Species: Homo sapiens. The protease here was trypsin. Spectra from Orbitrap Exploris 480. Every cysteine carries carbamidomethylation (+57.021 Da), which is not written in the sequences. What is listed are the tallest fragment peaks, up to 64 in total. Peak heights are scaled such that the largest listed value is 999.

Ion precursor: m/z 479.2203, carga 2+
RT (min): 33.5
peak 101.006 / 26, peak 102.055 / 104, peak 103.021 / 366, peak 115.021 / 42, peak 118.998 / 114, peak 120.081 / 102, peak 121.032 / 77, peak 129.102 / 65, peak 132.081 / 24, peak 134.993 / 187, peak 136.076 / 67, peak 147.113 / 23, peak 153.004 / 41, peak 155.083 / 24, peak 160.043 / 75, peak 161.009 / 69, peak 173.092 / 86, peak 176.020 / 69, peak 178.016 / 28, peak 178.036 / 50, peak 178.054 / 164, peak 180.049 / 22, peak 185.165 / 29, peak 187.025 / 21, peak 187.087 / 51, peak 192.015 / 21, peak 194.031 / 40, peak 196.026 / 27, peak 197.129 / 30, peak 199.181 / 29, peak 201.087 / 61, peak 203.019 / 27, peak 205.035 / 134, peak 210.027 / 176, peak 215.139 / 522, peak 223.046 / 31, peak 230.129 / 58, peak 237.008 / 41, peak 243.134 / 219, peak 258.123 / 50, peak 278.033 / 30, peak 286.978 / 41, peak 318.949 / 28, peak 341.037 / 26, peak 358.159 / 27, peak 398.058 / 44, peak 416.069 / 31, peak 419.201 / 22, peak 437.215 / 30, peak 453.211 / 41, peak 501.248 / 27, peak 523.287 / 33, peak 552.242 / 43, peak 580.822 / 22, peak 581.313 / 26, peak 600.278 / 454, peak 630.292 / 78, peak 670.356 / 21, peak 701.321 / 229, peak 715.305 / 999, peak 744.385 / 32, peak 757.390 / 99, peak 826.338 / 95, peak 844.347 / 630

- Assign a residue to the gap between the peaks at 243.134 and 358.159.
  It works out to 115.025, which fits aspartate (D) (residue mass 115.027).

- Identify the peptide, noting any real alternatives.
  1. LEDFRDY - high, 90%

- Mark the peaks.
  102.055 = imm(E), 120.081 = imm(F), 136.076 = imm(Y), 215.139 = a2, 243.134 = b2, 358.159 = b3, 419.201 = int(DFR), 453.211 = y3, 600.278 = y4, 715.305 = y5, 826.338 = y6-H2O, 844.347 = y6

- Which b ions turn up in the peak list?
  b2 and b3.

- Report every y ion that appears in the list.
  y3, y4, y5 and y6.

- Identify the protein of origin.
  Alpha-actinin-1 (ACTN1, P12814), residues 313 to 319 (not unique: other genes encoding it, 3).

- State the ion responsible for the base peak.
  At m/z 715.305 the ion is y5, which denotes the last 5 residues (DFRDY), charge 1+.